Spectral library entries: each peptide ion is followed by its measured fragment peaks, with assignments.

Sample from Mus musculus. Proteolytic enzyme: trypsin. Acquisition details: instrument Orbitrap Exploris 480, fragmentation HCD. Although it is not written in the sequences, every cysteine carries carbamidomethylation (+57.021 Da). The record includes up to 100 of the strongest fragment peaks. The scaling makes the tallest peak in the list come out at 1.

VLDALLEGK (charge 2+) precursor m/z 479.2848
1) [110.071, 1.000]
2) [120.081, 0.544]
3) [129.102, 0.242] = y(1)-18
4) [136.076, 0.417]
5) [145.061, 0.116]
6) [146.097, 0.144]
7) [147.113, 0.246] = y(1)
8) [157.134, 0.205]
9) [171.149, 0.152]
10) [173.128, 0.155]
11) [175.119, 0.350]
12) [185.128, 0.317]
13) [185.165, 0.883] = a(2)
14) [187.108, 0.129] = y(2)-17
15) [187.144, 0.098]
16) [199.144, 0.102]
17) [199.181, 0.105]
18) [204.135, 0.156] = y(2)
19) [208.856, 0.081]
20) [213.160, 0.325] = b(2)
21) [242.075, 0.094]
22) [249.128, 0.201]
23) [249.160, 0.221]
24) [261.123, 0.240]
25) [263.126, 0.133]
26) [289.118, 0.309]
27) [300.154, 0.191] = LDA internal
28) [301.489, 0.099]
29) [315.169, 0.145] = y(3)-18
30) [320.640, 0.241]
31) [328.187, 0.099] = b(3)
32) [329.110, 0.120]
33) [329.680, 0.155]
34) [330.181, 0.303]
35) [333.179, 0.178] = y(3)
36) [350.145, 0.126]
37) [356.176, 0.113]
38) [383.203, 0.292]
39) [411.696, 0.128]
40) [413.240, 0.122] = LDAL internal
41) [436.232, 0.118]
42) [446.263, 0.178] = y(4)
43) [450.219, 0.093]
44) [451.732, 0.472]
45) [489.919, 0.148]
46) [490.254, 0.261]
47) [498.342, 0.848]
48) [558.799, 0.157]
49) [559.323, 0.099]
50) [579.335, 0.198]
51) [583.294, 0.192]
52) [611.417, 0.165]
53) [622.336, 0.094]
54) [630.372, 0.182]
55) [638.368, 0.086]
56) [640.273, 0.120]
57) [658.354, 0.332]
58) [659.347, 0.697]
59) [680.358, 0.194]
60) [694.370, 0.228]
61) [698.458, 0.157]
62) [745.413, 0.978] = y(7)
63) [758.497, 0.104]
64) [765.396, 0.231]
65) [772.425, 0.102]
66) [775.345, 0.106]
67) [777.710, 0.124]
68) [813.480, 0.102]
69) [843.414, 0.099]
70) [858.494, 0.265] = y(8)
Assignment confidence: near certain

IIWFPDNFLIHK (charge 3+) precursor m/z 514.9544
1) [110.071, 0.089] = imm H
2) [120.070, 0.014]
3) [120.081, 0.309] = imm F
4) [129.102, 0.047] = y(1)-18
5) [130.065, 0.107]
6) [130.086, 0.042] = y(1)-17
7) [132.080, 0.046]
8) [136.076, 0.043]
9) [141.102, 0.086]
10) [147.113, 0.090] = y(1)
11) [156.076, 0.018]
12) [159.092, 0.356] = imm W
13) [159.109, 0.015]
14) [170.060, 0.035]
15) [185.092, 0.032] = PD-28 internal
16) [187.087, 0.052]
17) [199.181, 1.000] = a(2)
18) [201.123, 0.018]
19) [213.087, 0.064] = PD internal
20) [217.134, 0.021]
21) [223.108, 0.016]
22) [227.176, 0.219] = b(2)
23) [232.113, 0.026]
24) [233.164, 0.066]
25) [234.128, 0.193]
26) [244.112, 0.034]
27) [251.150, 0.032] = IH internal
28) [261.135, 0.088]
29) [262.142, 0.014]
30) [266.162, 0.089] = y(2)-18
31) [272.177, 0.065] = IW-28 internal
32) [284.172, 0.193] = y(2)
33) [289.134, 0.364]
34) [289.175, 0.018]
35) [300.171, 0.143] = IW internal
36) [306.160, 0.557] = WF-28 internal
37) [317.129, 0.087]
38) [327.130, 0.067] = PDN internal
39) [334.156, 0.113] = WF internal
40) [360.155, 0.012] = FPD internal
41) [364.236, 0.013] = LIH internal
42) [368.234, 0.015]
43) [373.210, 0.044]
44) [397.255, 0.102] = y(3)
45) [413.256, 0.040] = b(3)
46) [433.886, 0.022]
47) [446.205, 0.017]
48) [461.764, 0.017]
49) [473.249, 0.013]
50) [474.196, 0.055] = FPDN internal
51) [483.264, 0.075] = y(8)-18^2+
52) [483.759, 0.043] = y(8)-17^2+
53) [492.269, 0.560] = y(8)^2+
54) [498.270, 0.014]
55) [510.341, 0.083] = y(4)
56) [528.814, 0.012]
57) [537.252, 0.018]
58) [538.241, 0.012]
59) [556.796, 0.026] = y(9)-18^2+
60) [559.288, 0.034]
61) [560.313, 0.026]
62) [562.792, 0.016]
63) [565.804, 0.186] = y(9)^2+
64) [570.255, 0.030]
65) [585.358, 0.016]
66) [585.856, 0.022]
67) [587.281, 0.089] = PDNFL internal
68) [636.338, 0.021]
69) [636.825, 0.017]
70) [641.904, 0.054]
71) [650.328, 0.082] = y(10)-17^2+
72) [657.409, 0.058] = y(5)
73) [672.378, 0.016]
74) [683.341, 0.040]
75) [698.933, 0.012]
76) [700.369, 0.092] = PDNFLI internal
77) [753.438, 0.020]
78) [754.432, 0.015] = y(6)-17
79) [771.452, 0.111] = y(6)
80) [797.502, 0.012]
81) [809.430, 0.025]
82) [819.426, 0.012]
83) [820.413, 0.014]
84) [837.427, 0.100]
85) [847.430, 0.014]
86) [855.440, 0.050]
87) [856.431, 0.023]
88) [868.457, 0.014]
89) [869.458, 0.019] = y(7)-17
90) [886.479, 0.126] = y(7)
91) [897.447, 0.015]
92) [910.584, 0.032]
93) [922.515, 0.020]
94) [965.523, 0.064] = y(8)-18
95) [966.505, 0.053] = y(8)-17
96) [983.531, 0.973] = y(8)
97) [983.798, 0.014]
98) [1113.589, 0.012]
99) [1130.598, 0.097] = y(9)
100) [1168.584, 0.012]
Assignment confidence: near certain